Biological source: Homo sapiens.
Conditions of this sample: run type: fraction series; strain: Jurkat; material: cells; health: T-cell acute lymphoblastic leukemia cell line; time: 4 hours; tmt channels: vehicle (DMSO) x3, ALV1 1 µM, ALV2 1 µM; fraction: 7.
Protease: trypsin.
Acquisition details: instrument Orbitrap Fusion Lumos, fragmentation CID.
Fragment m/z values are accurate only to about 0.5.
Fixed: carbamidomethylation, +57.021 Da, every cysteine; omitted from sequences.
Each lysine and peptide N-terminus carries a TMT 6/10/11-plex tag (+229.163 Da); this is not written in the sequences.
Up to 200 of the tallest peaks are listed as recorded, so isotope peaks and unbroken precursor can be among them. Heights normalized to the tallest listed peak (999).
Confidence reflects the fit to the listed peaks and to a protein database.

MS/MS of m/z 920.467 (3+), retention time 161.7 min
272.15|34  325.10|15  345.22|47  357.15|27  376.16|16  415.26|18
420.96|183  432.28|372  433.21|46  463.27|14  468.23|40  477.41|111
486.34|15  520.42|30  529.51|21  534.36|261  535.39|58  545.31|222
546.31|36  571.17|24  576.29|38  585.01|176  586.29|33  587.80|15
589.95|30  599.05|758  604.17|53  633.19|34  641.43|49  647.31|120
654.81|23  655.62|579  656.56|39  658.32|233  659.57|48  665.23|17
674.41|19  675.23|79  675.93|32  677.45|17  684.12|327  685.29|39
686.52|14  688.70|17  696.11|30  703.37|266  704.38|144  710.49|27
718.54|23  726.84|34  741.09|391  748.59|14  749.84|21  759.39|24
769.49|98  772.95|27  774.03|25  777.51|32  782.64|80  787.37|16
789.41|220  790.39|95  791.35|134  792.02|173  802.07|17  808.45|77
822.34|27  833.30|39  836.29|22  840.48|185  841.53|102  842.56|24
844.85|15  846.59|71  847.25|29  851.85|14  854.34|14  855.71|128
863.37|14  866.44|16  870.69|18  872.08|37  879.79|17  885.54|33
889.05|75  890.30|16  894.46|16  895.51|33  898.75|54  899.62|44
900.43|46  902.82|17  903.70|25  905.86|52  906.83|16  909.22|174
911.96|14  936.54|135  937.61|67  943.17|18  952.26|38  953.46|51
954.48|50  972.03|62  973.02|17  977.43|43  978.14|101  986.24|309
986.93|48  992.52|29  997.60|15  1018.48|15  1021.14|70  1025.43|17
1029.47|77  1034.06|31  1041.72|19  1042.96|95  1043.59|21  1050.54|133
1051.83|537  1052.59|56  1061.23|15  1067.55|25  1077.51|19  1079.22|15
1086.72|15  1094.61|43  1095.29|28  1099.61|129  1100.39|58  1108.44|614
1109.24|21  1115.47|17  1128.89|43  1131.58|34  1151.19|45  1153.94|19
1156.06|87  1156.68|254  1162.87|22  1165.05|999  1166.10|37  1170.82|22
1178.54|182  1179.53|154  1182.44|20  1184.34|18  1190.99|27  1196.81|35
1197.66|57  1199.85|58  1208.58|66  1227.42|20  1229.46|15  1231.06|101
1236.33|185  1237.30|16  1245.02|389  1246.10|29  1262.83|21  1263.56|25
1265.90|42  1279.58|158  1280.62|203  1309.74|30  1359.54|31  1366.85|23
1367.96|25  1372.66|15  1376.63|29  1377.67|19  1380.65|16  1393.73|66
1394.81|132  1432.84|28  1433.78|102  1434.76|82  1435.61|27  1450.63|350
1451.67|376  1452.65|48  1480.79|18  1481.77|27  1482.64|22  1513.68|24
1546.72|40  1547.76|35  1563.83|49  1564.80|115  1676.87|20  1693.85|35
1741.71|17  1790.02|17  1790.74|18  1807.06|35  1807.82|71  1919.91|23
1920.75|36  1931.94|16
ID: DTGTVHLNELGNTQNFMLLCPR
Chance of being right: 0.99
Monoisotopic mass: 2758.3734 Da | Backbone bonds with an ion: 17 of 21 | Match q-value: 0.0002 | From protein: Pre-rRNA-processing protein TSR1 homolog (TSR1, Q2NL82) | Protein positions: 107-128 | Species: Homo sapiens | Residues whose order the peaks leave open: T2-V5, P21-R22
Annotated peaks: 272.15 y2, 345.22 b1, 420.96 b6²⁺, 432.28 y3, 433.21 y3 iso1, 477.41 b7²⁺, 534.36 b8²⁺, 545.31 y4, 546.31 y4 iso1, 586.29 b4-H2O, 599.05 b9²⁺, 655.62 b10²⁺, 658.32 y5, 684.12 b11²⁺, 703.37 b5, 704.38 b5 iso1, 741.09 b12²⁺, 789.41 y6, 790.39 y6 iso1, 791.35 b13²⁺, 840.48 b6, 841.53 b6 iso1, 855.71 b14²⁺, 936.54 y7, 937.61 y7 iso1, 953.46 b7, 986.24 b16²⁺, 1042.96 b17-NH3²⁺ or b17-H2O²⁺, 1050.54 y8, 1051.83 b17²⁺, 1067.55 b8, 1108.44 b18²⁺, 1156.06 b19-NH3²⁺ or b19-H2O²⁺, 1165.05 b19²⁺, 1178.54 y9, 1179.53 y9 iso1, 1245.02 b20²⁺, 1279.58 y10, 1309.74 b10, 1366.85 b11, 1393.73 y11, 1450.63 y12, 1451.67 y12 iso1, 1480.79 b12, 1564.80 b13-NH3, 1919.91 y16